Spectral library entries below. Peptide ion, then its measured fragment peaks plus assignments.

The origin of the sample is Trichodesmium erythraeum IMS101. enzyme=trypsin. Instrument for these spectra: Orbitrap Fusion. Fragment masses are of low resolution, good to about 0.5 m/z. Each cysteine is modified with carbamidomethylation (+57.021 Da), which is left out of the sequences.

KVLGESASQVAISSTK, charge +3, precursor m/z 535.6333
(901.4 21) b9+ iso1; (900.4 41) b9+; (882.4 15) b9-H2O+; (789.3 14); (772.3 14) b8+; (771.3 14); (754.4 19) b8-H2O+; (706.3 18) y7+ iso1; (705.4 48) y7+; (696.7 21)
(696.3 21); (686.3 14) b7+ iso1; (685.3 36) b7+; (664.7 37); (664.2 37); (661.3 20); (660.7 25); (629.2 25); (628.7 24); (614.3 30) b6+
(607.3 36) y6+ iso1; (606.3 100) y6+; (603.3 23); (596.3 21) b6-H2O+; (571.7 20); (571.2 21); (527.2 19) b5+; (506.7 15); (494.2 15); (489.1 15)
(422.2 87) y4+; (415.0 35); (386.1 14); (335.1 25) y3+; (299.0 41); (281.0 32); (248.2 17) y2+; (171.0 17) b3++; (143.1 14); (129.0 28) y1-H2O+
Match confidence: secure

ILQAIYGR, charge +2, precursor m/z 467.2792
(821.4 16) y7+ iso1; (820.4 26) y7+; (786.4 18); (732.3 22); (731.3 57); (708.3 47) y6+ iso1; (707.3 100) y6+; (691.3 20); (690.3 47); (689.3 37)
(672.4 14); (671.4 27); (619.3 31); (618.3 71); (580.2 32) y5+ iso1; (579.2 77) y5+; (531.2 22); (508.2 29) y4+; (458.2 31) precursor-H2O++; (418.1 23)
(402.2 15); (395.2 34) y3+; (378.1 14) y3-NH3+; (359.1 17); (345.7 13); (345.1 29); (313.1 18); (304.1 13); (227.1 18) b2+; (217.1 14)
(203.1 16); (200.1 19); (199.1 49) a2+; (185.1 25); (177.1 17); (175.1 75) y1+; (158.0 15); (157.1 21) y1-H2O+; (136.0 29) imm(Y); (130.2 40)
Match confidence: secure

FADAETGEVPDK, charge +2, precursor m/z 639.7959
(875.0 11); (874.4 12) y8+; (806.9 13); (794.3 20); (759.8 13); (753.8 17); (746.4 19) y7+ iso1; (745.3 35) y7+; (702.4 13); (699.4 14)
(644.4 12) y6+; (601.4 12); (595.2 18); (586.6 25); (557.2 18); (533.3 13); (531.7 16); (531.3 10); (517.1 22); (514.2 11)
(498.1 13); (458.3 20) y4+; (434.9 10); (434.1 11); (417.3 15); (406.1 11); (399.3 11); (371.1 22); (360.2 14) y3+ iso1; (359.2 100) y3+
(341.3 17); (334.1 34) b3+; (262.1 10) y2+; (260.1 24); (219.1 27) b2+; (201.0 10) b2-H2O+; (191.1 24) a2+; (187.1 11); (137.5 11); (136.0 11)
Match confidence: secure

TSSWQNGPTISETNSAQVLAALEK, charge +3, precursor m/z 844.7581
(1245.6 20) y12+ iso1; (1244.6 25) y12+; (1144.5 31) y11+ iso1; (1143.5 41) y11+; (1030.5 33) y10+ iso1; (1029.5 54) y10+; (943.4 44) y9+ iso1; (942.5 79) y9+; (872.5 39) y8+ iso1; (871.5 65) y8+
(855.4 21); (854.4 34); (745.3 24); (744.4 57) y7+ iso1; (743.4 94) y7+; (645.4 46) y6+ iso1; (644.4 100) y6+; (590.3 28) b5+; (573.3 20); (572.3 24) b5-H2O+ or y11++
(554.3 22); (532.4 34) y5+ iso1; (531.4 92) y5+; (483.3 22); (466.3 33); (461.3 21) y4+ iso1; (460.4 62) y4+; (444.3 28) b4-H2O+; (434.3 21) a4+; (389.4 45) y3+
(315.3 20); (276.3 48) y2+; (274.3 31); (258.3 47); (256.3 34); (217.3 25); (189.3 24) b2+; (171.3 21); (159.2 48) imm(W); (147.3 22) y1+
Match confidence: secure

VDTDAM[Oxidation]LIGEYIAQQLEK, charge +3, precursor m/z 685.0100
(1179.5 17) y10+ iso1; (1178.5 28) y10+; (993.4 10) y8+ iso1; (992.4 20) y8+; (830.4 18) y7+ iso1; (829.4 39) y7+; (762.2 26) b7+; (744.2 11) b7-H2O+; (717.3 37) y6+ iso1; (716.3 100) y6+
(699.3 9) y6-NH3+; (663.2 15); (649.2 24) b6+; (646.2 8); (645.2 23) y5+; (631.2 9) b6-H2O+; (628.2 16) y5-NH3+; (627.3 11) y5-H2O+; (585.2 10); (570.2 9)
(550.1 14); (548.2 12); (517.2 18) y4+; (502.2 10) b5+; (500.2 13) y4-NH3+; (499.2 10) y4-H2O+; (447.1 10); (441.2 13); (435.1 14); (389.2 15) y3+
(350.1 11); (334.1 11); (332.1 10); (328.1 15); (276.1 9) y2+; (258.1 9) y2-H2O+; (249.1 9); (215.1 9) b2+; (187.0 13) a2+; (136.1 51) imm(Y)
Match confidence: secure